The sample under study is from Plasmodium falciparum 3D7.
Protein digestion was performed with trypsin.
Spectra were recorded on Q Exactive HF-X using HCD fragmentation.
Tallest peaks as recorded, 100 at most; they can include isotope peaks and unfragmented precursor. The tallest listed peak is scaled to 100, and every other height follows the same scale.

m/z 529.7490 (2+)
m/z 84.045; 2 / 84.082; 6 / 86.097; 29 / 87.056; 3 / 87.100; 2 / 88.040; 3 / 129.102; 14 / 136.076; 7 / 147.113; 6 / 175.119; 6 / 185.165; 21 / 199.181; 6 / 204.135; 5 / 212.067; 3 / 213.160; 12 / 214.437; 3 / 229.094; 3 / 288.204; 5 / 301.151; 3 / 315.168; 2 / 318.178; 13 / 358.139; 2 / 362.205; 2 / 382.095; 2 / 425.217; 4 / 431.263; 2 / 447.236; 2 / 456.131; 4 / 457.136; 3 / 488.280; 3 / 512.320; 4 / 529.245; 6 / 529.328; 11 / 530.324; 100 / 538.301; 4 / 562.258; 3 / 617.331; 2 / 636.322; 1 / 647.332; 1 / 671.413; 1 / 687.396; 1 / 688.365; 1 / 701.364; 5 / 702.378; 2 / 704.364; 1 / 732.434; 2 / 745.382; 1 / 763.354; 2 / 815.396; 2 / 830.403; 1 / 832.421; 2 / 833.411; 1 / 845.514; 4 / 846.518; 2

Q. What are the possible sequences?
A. NNEYISYR
Reliability: confident
Other possibilities: nothing close

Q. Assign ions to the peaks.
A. 86.097 is L/I immonium; 136.076 is Y immonium; 175.119 is y1; 701.364 is y5; 538.301 is y4; 425.217 is y3; 229.094 is b2; 87.056 is a1; 212.067 is b2-NH3; 84.045 is E-H2O immonium; 358.139 is b3; 87.100 is L/I immonium iso1; 830.403 is y6

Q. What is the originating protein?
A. Phosphoinositide-binding protein, putative (PF3D7_0704400, Q8IC26), residues 70 to 77.

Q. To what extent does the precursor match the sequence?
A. That is an error of +0.5 ppm, since the calculated m/z is 529.7487.